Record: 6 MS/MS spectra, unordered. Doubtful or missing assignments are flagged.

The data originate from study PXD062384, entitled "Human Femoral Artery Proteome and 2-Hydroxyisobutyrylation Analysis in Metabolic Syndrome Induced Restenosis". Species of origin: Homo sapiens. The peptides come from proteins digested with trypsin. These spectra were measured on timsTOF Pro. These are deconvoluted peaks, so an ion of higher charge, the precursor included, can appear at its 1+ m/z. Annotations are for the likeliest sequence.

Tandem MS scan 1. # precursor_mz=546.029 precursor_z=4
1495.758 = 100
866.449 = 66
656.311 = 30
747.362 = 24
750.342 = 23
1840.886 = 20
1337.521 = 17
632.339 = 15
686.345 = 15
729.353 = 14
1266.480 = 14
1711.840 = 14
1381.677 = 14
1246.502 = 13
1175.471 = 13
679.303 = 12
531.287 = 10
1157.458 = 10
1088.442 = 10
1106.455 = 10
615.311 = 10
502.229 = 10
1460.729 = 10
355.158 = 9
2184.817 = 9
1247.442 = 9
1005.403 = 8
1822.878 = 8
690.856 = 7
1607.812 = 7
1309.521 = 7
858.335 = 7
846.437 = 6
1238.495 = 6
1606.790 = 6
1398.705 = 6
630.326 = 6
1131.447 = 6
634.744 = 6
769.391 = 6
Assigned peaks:
656.311 → y6
769.391 → y7 +I
866.449 → y8 +P
1398.705 → y12
1495.758 → y13 +P
1711.840 → y15 +SE
1840.886 → y16 +E
686.345 → b6
1381.677 → y12-NH3
690.856 → y12-H2O++
1606.790 → y14-H2O
1607.812 → y14-NH3
1822.878 → y16-H2O
502.229 → internal-PQEF
630.326 → internal-PQEFK
Top candidate: INLESEPQEFKPIGTAHN[Deamidated]R
Posterior probability: 80%
Runners-up: n/a

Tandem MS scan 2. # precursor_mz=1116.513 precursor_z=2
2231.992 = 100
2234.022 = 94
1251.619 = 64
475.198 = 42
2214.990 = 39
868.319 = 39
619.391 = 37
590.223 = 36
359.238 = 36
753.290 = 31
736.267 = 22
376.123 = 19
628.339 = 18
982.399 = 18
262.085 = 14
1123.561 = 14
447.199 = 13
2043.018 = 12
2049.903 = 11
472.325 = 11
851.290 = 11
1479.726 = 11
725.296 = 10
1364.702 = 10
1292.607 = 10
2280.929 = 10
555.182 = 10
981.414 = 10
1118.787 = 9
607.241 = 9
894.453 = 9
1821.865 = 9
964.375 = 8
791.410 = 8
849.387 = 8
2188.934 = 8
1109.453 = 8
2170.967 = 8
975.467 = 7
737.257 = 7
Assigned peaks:
359.238 → y3 +LAR
472.325 → y4 +I
619.391 → y5 +F
894.453 → y7 +C[Carbamidomethyl]N[Deamidated]
1123.561 → y9 +TQ
1251.619 → y11 +GA
1364.702 → y12 +I
1479.726 → y13 +D
262.085 → b2 +TC[Carbamidomethyl]
376.123 → b3 +N
475.198 → b4 +V
590.223 → b5 +D
753.290 → b6 +Y
868.319 → b7 +D
981.414 → b8 +I
1109.453 → b10 +GA
736.267 → b6-NH3
851.290 → b7-NH3
964.375 → b8-NH3
447.199 → a4
725.296 → a6
Top candidate: TC[Carbamidomethyl]NVDYDIGATQC[Carbamidomethyl]N[Deamidated]FILAR
Posterior probability: 98%
Runners-up: n/a
Chemical formula: C94H146N26O33S2
Monoisotopic mass: 2230.9987 Da
Matched intensity: 53%
Protein: Adipocyte enhancer-binding protein 1 (AEBP1, Q8IUX7)

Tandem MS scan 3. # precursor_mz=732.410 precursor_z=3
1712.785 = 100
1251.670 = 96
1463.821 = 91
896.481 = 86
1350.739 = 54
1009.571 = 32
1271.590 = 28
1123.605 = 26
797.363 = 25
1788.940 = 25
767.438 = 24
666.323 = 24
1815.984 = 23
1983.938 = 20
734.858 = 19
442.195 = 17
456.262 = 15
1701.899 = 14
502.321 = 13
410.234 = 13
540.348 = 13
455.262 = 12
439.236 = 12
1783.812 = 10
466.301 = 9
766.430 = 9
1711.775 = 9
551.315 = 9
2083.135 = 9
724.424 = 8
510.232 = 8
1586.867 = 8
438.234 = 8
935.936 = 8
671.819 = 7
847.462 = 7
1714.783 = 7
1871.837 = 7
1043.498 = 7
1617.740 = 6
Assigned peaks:
502.321 → y4
1586.867 → y14
1701.899 → y15 +D
847.462 → b16++
1788.940 → b17-H2O
Top candidate: IGPILDN[Deamidated]STLQSEVKPILEK
Posterior probability: 30%
Runners-up: IGPILDNSTLQ[Deamidated]SEVKPILEK, 10%
Same sequence; the site is what is uncertain.

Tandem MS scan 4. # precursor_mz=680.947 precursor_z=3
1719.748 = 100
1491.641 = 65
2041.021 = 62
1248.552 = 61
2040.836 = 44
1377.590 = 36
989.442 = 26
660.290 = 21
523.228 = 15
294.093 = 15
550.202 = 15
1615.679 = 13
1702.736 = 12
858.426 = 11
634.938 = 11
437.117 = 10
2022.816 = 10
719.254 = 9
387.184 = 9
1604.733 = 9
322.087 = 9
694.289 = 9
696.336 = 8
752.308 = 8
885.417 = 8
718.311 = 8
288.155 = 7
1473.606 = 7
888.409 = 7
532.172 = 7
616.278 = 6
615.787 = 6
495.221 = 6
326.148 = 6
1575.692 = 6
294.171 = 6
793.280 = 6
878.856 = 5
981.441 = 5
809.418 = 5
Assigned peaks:
523.228 → y4
660.290 → y5 +H
387.184 → y6++ +L
888.409 → y7 +D
989.442 → y8 +T
495.221 → y8++
1248.552 → y10 +C[Carbamidomethyl]V
1377.590 → y11 +E
1491.641 → y12 +N
1604.733 → y13 +I
1719.748 → y14 +D
322.087 → b2 +C[Cysteinyl]V
437.117 → b3 +D
550.202 → b4 +I
793.280 → b6 +NE
1473.606 → y12-H2O
1702.736 → y14-NH3
294.093 → a2
2040.836 → prec
Top candidate: C[Cysteinyl]VDINEC[Carbamidomethyl]VTDLHTC[Carbamidomethyl]SR
Posterior probability: 85%
Runners-up: n/a
Chemical formula: C78H129N25O31S4
Monoisotopic mass: 2039.8169 Da
Matched intensity: 69%
Protein: Isoform 2 of Fibulin-2 (FBLN2, P98095-2)

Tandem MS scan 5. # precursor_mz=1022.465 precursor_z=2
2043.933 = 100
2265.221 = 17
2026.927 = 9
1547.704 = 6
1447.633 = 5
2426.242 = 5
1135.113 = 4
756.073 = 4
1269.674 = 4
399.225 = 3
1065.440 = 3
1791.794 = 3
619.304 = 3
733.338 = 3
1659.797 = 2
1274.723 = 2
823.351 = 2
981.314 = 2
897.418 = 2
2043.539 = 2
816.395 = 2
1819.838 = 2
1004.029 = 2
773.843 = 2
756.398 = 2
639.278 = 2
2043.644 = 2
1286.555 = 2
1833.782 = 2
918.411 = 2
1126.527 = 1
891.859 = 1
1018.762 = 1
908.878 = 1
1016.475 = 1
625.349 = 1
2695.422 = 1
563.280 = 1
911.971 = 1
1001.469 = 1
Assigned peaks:
619.304 → y5
733.338 → y6 +N
1286.555 → y10
823.351 → y13++ +PFD
1833.782 → y15 +ST
399.225 → b4
1001.469 → b9
908.878 → y15-NH3++
Top candidate: PLSTPFDNEFYNGLC[Carbamidomethyl]NR
Posterior probability: 90%
Runners-up: n/a
Chemical formula: C90H130N24O29S
Monoisotopic mass: 2042.9156 Da
Matched intensity: 8%
Protein: Complement component C9 (C9, P02748)

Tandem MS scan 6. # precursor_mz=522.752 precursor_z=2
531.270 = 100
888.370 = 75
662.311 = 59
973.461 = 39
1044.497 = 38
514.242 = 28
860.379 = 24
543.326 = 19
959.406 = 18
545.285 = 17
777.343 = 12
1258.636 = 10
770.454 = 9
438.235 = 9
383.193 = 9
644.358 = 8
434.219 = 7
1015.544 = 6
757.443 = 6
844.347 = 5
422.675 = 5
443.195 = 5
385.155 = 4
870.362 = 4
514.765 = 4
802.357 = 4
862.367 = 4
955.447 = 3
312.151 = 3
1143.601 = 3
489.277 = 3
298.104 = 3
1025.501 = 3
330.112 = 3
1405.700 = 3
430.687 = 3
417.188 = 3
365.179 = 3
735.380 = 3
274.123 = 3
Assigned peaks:
434.219 → y3 +QMR
531.270 → y4 +P
662.311 → y5 +M
777.343 → y6 +D
860.379 → y7 +T[Dehydrated]
430.687 → y7++
973.461 → y8 +L
383.193 → b4
514.242 → b5 +M
417.188 → y3-NH3
955.447 → y8-H2O
365.179 → b4-H2O
1044.497 → prec
330.112 → internal-T[Dehydrated]DM
443.195 → internal-LT[Dehydrated]DM
Top candidate: ALT[Dehydrated]DMPQMR
Posterior probability: 90%
Runners-up: n/a
Chemical formula: C43H73N13O13S2
Monoisotopic mass: 1043.4892 Da
Matched intensity: 59%
Protein: Fibrinogen alpha chain (FGA, P02671)